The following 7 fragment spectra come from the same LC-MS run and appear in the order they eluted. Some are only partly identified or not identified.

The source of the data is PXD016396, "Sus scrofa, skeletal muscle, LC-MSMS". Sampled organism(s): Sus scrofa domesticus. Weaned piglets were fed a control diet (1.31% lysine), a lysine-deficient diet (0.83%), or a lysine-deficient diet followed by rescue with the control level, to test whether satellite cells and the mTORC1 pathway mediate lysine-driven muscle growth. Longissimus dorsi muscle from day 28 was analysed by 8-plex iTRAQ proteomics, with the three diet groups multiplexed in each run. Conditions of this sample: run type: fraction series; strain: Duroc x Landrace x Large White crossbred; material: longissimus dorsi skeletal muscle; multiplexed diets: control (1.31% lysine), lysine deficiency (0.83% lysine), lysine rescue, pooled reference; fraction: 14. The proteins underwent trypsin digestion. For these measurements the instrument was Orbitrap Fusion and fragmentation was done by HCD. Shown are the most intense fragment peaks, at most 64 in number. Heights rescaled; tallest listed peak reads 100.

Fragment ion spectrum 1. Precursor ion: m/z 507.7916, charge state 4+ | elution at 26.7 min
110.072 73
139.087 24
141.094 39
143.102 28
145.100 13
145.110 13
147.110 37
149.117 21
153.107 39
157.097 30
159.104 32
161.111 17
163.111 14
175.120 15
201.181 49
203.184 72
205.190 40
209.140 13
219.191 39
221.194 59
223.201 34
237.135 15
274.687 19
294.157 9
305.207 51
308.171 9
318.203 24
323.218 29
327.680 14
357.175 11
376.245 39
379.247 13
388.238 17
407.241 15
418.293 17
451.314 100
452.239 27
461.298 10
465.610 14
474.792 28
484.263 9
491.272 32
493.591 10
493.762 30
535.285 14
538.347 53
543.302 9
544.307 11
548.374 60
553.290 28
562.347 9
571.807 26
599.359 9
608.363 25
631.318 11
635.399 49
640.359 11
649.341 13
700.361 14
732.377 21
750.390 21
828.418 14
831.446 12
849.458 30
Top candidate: no confident match

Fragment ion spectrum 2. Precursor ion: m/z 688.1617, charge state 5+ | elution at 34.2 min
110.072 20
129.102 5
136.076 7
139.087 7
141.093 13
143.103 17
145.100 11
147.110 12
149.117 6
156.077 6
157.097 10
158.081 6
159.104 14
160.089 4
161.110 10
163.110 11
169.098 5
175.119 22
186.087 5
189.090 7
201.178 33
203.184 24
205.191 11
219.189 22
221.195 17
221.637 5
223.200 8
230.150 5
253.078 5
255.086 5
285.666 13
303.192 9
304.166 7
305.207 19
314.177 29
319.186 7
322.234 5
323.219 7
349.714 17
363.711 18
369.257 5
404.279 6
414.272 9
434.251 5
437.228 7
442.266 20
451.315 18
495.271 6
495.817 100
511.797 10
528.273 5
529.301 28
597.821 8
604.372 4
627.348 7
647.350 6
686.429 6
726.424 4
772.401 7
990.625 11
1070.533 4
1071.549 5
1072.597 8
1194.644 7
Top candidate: (+304.21)-HQGVM(+15.99)VGMGQK(+304.21)DSYVGDEAQSK(+304.21)R via the M+1 peak (favoured, 75%); else (+304.21)-HQGVMVGM(+15.99)GQK(+304.21)DSYVGDEAQSK(+304.21)R via the M+1 peak (outside chance, 10%)
These differ only in where the modification sits.
Peak labels for the leading candidate:
110.072 20 immonium H
129.102 5 unknown
136.076 7 immonium Y
139.087 7 unknown
141.093 13 unknown
143.103 17 unknown
145.100 11 unknown
147.110 12 unknown
149.117 6 unknown
156.077 6 unknown
157.097 10 unknown
158.081 6 unknown
159.104 14 unknown
160.089 4 unknown
161.110 10 unknown
163.110 11 unknown
169.098 5 unknown
175.119 22 y1
186.087 5 unknown
189.090 7 unknown
201.178 33 unknown
203.184 24 unknown
205.191 11 unknown
219.189 22 unknown
221.195 17 unknown
221.637 5 b1^2
223.200 8 unknown
230.150 5 unknown
253.078 5 unknown
255.086 5 unknown
285.666 13 b2^2
303.192 9 unknown
304.166 7 unknown
305.207 19 unknown
314.177 29 b3^2
319.186 7 unknown
322.234 5 unknown
323.219 7 unknown
349.714 17 unknown
363.711 18 b4^2
369.257 5 unknown
404.279 6 unknown
414.272 9 a1
434.251 5 unknown
437.228 7 b5^2
442.266 20 b1
451.315 18 unknown
495.271 6 unknown
495.817 100 unknown
511.797 10 y6^2
528.273 5 unknown
529.301 28 unknown
597.821 8 y8^2
604.372 4 unknown
627.348 7 b3
647.350 6 y9^2
686.429 6 unknown
726.424 4 b4
772.401 7 y11^2
990.625 11 unknown
1070.533 4 unknown
1071.549 5 unknown
1072.597 8 unknown
1194.644 7 y8

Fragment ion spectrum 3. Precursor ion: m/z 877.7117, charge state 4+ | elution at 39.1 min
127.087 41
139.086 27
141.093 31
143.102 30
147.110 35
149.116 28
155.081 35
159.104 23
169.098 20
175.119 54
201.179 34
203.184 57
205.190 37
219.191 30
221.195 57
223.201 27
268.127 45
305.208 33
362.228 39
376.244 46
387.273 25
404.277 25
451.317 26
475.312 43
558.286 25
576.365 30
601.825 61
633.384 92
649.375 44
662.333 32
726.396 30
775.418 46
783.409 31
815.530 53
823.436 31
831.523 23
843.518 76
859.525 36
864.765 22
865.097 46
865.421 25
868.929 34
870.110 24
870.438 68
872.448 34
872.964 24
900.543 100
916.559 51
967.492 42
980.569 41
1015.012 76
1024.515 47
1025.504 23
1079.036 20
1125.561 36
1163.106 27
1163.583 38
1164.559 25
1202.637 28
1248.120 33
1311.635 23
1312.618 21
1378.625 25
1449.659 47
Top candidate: (+304.21)-GLTGPIGP(+15.99)P(+15.99)GPAGAP(+15.99)GDK(+304.21)GETGPSGPAGPTGAR (uncertain, 40%); else (+304.21)-GLTGPIGPP(+15.99)GP(+15.99)AGAP(+15.99)GDK(+304.21)GETGPSGPAGPTGAR (outside chance, 30%)
These differ only in where the modification sits.
Peak labels for the leading candidate:
127.087 41 unknown
139.086 27 unknown
141.093 31 unknown
143.102 30 unknown
147.110 35 unknown
149.116 28 unknown
155.081 35 unknown
159.104 23 unknown
169.098 20 unknown
175.119 54 y1
201.179 34 unknown
203.184 57 unknown
205.190 37 unknown
219.191 30 unknown
221.195 57 unknown
223.201 27 unknown
268.127 45 internal-P(+15.99)GP
305.208 33 unknown
362.228 39 b1
376.244 46 unknown
387.273 25 unknown
404.277 25 unknown
451.317 26 unknown
475.312 43 b2
558.286 25 unknown
576.365 30 b3
601.825 61 unknown
633.384 92 b4
649.375 44 unknown
662.333 32 unknown
726.396 30 y8
775.418 46 internal-P(+15.99)GDK(+304.21)G
783.409 31 y9
815.530 53 a6
823.436 31 unknown
831.523 23 unknown
843.518 76 b6
859.525 36 unknown
864.765 22 unknown
865.097 46 unknown
865.421 25 unknown
868.929 34 unknown
870.110 24 y26^3
870.438 68 y10
872.448 34 unknown
872.964 24 unknown
900.543 100 b7
916.559 51 unknown
967.492 42 y11
980.569 41 unknown
1015.012 76 y19^2
1024.515 47 y12
1025.504 23 unknown
1079.036 20 y21^2
1125.561 36 y13
1163.106 27 y23^2
1163.583 38 unknown
1164.559 25 unknown
1202.637 28 unknown
1248.120 33 y25^2
1311.635 23 y15
1312.618 21 unknown
1378.625 25 unknown
1449.659 47 unknown

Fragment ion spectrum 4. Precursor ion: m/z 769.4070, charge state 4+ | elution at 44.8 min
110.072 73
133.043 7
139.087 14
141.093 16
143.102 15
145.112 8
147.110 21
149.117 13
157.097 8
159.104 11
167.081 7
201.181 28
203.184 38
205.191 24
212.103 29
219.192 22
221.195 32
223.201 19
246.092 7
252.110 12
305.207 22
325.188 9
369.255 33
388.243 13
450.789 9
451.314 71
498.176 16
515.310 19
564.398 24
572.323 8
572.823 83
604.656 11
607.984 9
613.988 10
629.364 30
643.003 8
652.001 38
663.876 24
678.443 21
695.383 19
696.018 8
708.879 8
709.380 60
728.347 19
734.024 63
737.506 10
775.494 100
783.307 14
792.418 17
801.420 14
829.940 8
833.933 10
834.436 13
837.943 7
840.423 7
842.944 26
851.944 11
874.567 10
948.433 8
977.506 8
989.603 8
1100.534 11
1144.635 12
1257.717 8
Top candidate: (+304.21)-K(+304.21)YEDIC(+57.02)PSTHNMDVPNIK(+304.21) via the M+1 peak (secure, 98%)
Molecular formula: C113[13C]21H217N34[15N]3O40S2; Share of listed intensity explained: 63%; Backbone bonds with an ion: 16 of 17; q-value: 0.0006
Peak labels:
110.072 73 immonium H
133.043 7 immonium C(cam)
139.087 14 unknown
141.093 16 unknown
143.102 15 unknown
145.112 8 unknown
147.110 21 unknown
149.117 13 unknown
157.097 8 unknown
159.104 11 unknown
167.081 7 unknown
201.181 28 unknown
203.184 38 unknown
205.191 24 unknown
212.103 29 internal-PN
219.192 22 unknown
221.195 32 unknown
223.201 19 unknown
246.092 7 unknown
252.110 12 internal-HN
305.207 22 unknown
325.188 9 unknown
369.255 33 b1^2
388.243 13 y4^2
450.789 9 b2^2
451.314 71 y1
498.176 16 internal-HNMD
515.310 19 b3^2
564.398 24 y2
572.323 8 unknown
572.823 83 b4^2
604.656 11 unknown
607.984 9 unknown
613.988 10 b10^3
629.364 30 b5^2
643.003 8 unknown
652.001 38 b11^3
663.876 24 unknown
678.443 21 y3
695.383 19 unknown
696.018 8 unknown
708.879 8 unknown
709.380 60 b6^2
728.347 19 unknown
734.024 63 b13^3
737.506 10 b1
775.494 100 y4
783.307 14 unknown
792.418 17 b8-H2O^2
801.420 14 b8^2
829.940 8 unknown
833.933 10 unknown
834.436 13 unknown
837.943 7 unknown
840.423 7 unknown
842.944 26 b9-H2O^2
851.944 11 b9^2
874.567 10 y5
948.433 8 unknown
977.506 8 b11^2
989.603 8 y6
1100.534 11 b13^2
1144.635 12 b4
1257.717 8 b5

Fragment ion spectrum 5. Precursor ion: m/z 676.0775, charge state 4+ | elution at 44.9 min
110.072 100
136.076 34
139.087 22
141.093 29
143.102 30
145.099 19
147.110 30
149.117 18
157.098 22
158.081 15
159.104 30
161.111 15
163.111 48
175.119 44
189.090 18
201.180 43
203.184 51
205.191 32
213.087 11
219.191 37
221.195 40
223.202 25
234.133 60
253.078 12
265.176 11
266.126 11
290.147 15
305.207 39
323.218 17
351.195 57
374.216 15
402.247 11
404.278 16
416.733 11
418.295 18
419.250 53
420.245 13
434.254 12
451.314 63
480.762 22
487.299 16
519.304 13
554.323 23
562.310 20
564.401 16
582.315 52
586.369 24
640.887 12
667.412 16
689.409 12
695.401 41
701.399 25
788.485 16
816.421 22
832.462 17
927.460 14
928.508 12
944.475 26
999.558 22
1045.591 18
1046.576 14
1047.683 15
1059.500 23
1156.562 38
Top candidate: (+304.21)-NYLHQWTC(+57.02)HPDQN(+0.98)DVIQAR via the M+1 peak (probable, 90%)
Molecular formula: C110[13C]7H174N35[15N]O36S; Share of listed intensity explained: 41%; Backbone bonds with an ion: 14 of 18
Peak labels:
110.072 100 immonium H
136.076 34 immonium Y
139.087 22 unknown
141.093 29 unknown
143.102 30 unknown
145.099 19 unknown
147.110 30 unknown
149.117 18 unknown
157.098 22 unknown
158.081 15 unknown
159.104 30 unknown
161.111 15 unknown
163.111 48 unknown
175.119 44 y1
189.090 18 unknown
201.180 43 unknown
203.184 51 unknown
205.191 32 unknown
213.087 11 internal-PD
219.191 37 unknown
221.195 40 unknown
223.202 25 unknown
234.133 60 unknown
253.078 12 unknown
265.176 11 unknown
266.126 11 internal-HQ
290.147 15 unknown
305.207 39 unknown
323.218 17 unknown
351.195 57 y6^2
374.216 15 y3
402.247 11 unknown
404.278 16 unknown
416.733 11 b4^2
418.295 18 unknown
419.250 53 b1
420.245 13 unknown
434.254 12 unknown
451.314 63 unknown
480.762 22 b5^2
487.299 16 y4
519.304 13 unknown
554.323 23 a2
562.310 20 unknown
564.401 16 unknown
582.315 52 b2
586.369 24 y5
640.887 12 unknown
667.412 16 a3
689.409 12 unknown
695.401 41 b3
701.399 25 y6
788.485 16 unknown
816.421 22 y7
832.462 17 b4
927.460 14 y8-NH3
928.508 12 unknown
944.475 26 y8
999.558 22 unknown
1045.591 18 unknown
1046.576 14 unknown
1047.683 15 unknown
1059.500 23 y9
1156.562 38 y10

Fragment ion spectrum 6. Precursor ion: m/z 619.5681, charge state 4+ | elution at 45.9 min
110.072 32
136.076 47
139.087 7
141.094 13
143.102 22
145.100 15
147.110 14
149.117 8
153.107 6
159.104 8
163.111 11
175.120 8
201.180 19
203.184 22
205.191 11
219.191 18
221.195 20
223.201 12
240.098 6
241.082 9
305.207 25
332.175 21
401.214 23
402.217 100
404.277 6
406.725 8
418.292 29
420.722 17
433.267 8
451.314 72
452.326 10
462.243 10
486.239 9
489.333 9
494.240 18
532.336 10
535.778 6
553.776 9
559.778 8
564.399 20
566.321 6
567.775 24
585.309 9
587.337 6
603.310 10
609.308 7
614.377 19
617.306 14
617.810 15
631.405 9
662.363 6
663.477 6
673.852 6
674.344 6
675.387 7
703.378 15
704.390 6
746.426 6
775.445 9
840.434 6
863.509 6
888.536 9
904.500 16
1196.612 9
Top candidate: (+304.21)-FNHHM(+15.99)FVLEQEEYK(+304.21) (secure, 99%)
Molecular formula: C99[13C]14H167N27[15N]2O31S; Share of listed intensity explained: 32%; Backbone bonds with an ion: 9 of 13; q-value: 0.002; Termini: one end was not made by the enzyme
Peak labels:
110.072 32 immonium H
136.076 47 immonium Y
139.087 7 unknown
141.094 13 unknown
143.102 22 unknown
145.100 15 unknown
147.110 14 unknown
149.117 8 unknown
153.107 6 unknown
159.104 8 unknown
163.111 11 unknown
175.120 8 unknown
201.180 19 unknown
203.184 22 unknown
205.191 11 unknown
219.191 18 unknown
221.195 20 unknown
223.201 12 unknown
240.098 6 unknown
241.082 9 unknown
305.207 25 unknown
332.175 21 unknown
401.214 23 unknown
402.217 100 unknown
404.277 6 unknown
406.725 8 unknown
418.292 29 unknown
420.722 17 b4^2
433.267 8 unknown
451.314 72 y1
452.326 10 unknown
462.243 10 unknown
486.239 9 unknown
489.333 9 unknown
494.240 18 b5^2
532.336 10 unknown
535.778 6 unknown
553.776 9 unknown
559.778 8 unknown
564.399 20 unknown
566.321 6 b2
567.775 24 b6^2
585.309 9 unknown
587.337 6 unknown
603.310 10 unknown
609.308 7 unknown
614.377 19 y2
617.306 14 b7^2
617.810 15 b7^2 iso1
631.405 9 unknown
662.363 6 y8-H2O^2
663.477 6 unknown
673.852 6 b8^2
674.344 6 unknown
675.387 7 a3
703.378 15 b3
704.390 6 unknown
746.426 6 unknown
775.445 9 unknown
840.434 6 b4
863.509 6 unknown
888.536 9 unknown
904.500 16 unknown
1196.612 9 unknown

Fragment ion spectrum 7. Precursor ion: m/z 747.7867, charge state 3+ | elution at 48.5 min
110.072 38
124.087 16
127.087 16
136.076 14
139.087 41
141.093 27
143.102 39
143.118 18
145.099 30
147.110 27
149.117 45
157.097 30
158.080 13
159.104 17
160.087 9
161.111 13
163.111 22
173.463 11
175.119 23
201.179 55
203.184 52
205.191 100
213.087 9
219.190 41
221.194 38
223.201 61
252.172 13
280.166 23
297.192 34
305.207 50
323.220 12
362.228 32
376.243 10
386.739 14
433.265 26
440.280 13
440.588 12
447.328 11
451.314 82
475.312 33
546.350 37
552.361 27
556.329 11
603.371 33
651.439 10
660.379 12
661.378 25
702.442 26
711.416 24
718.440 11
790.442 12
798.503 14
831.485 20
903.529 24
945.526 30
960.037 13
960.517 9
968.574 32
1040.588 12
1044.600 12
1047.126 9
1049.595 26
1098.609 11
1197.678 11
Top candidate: (+304.21)-GLAGVENVAELK(+304.21)K(+304.21) via the M+1 peak (probable, 85%); else (+304.21)-GLAGVEN(+0.98)VAELK(+304.21)K(+304.21) (outside chance, 5%)
A deamidated peptide is hard to tell from a heavier isotope of the unmodified one.
Molecular formula: C79[13C]21H174N25[15N]3O28; Share of listed intensity explained: 20%; Backbone bonds with an ion: 9 of 12; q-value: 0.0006
Peak labels for the leading candidate:
110.072 38 unknown
124.087 16 unknown
127.087 16 unknown
136.076 14 unknown
139.087 41 unknown
141.093 27 unknown
143.102 39 unknown
143.118 18 unknown
145.099 30 unknown
147.110 27 unknown
149.117 45 unknown
157.097 30 unknown
158.080 13 unknown
159.104 17 unknown
160.087 9 unknown
161.111 13 unknown
163.111 22 unknown
173.463 11 unknown
175.119 23 unknown
201.179 55 unknown
203.184 52 unknown
205.191 100 unknown
213.087 9 unknown
219.190 41 unknown
221.194 38 unknown
223.201 61 unknown
252.172 13 unknown
280.166 23 unknown
297.192 34 unknown
305.207 50 unknown
323.220 12 unknown
362.228 32 b1
376.243 10 unknown
386.739 14 unknown
433.265 26 unknown
440.280 13 unknown
440.588 12 unknown
447.328 11 a2
451.314 82 y1
475.312 33 b2
546.350 37 b3
552.361 27 unknown
556.329 11 unknown
603.371 33 b4
651.439 10 unknown
660.379 12 unknown
661.378 25 unknown
702.442 26 b5
711.416 24 unknown
718.440 11 unknown
790.442 12 unknown
798.503 14 unknown
831.485 20 b6
903.529 24 unknown
945.526 30 b7
960.037 13 unknown
960.517 9 unknown
968.574 32 unknown
1040.588 12 unknown
1044.600 12 b8
1047.126 9 unknown
1049.595 26 unknown
1098.609 11 b9-NH3
1197.678 11 unknown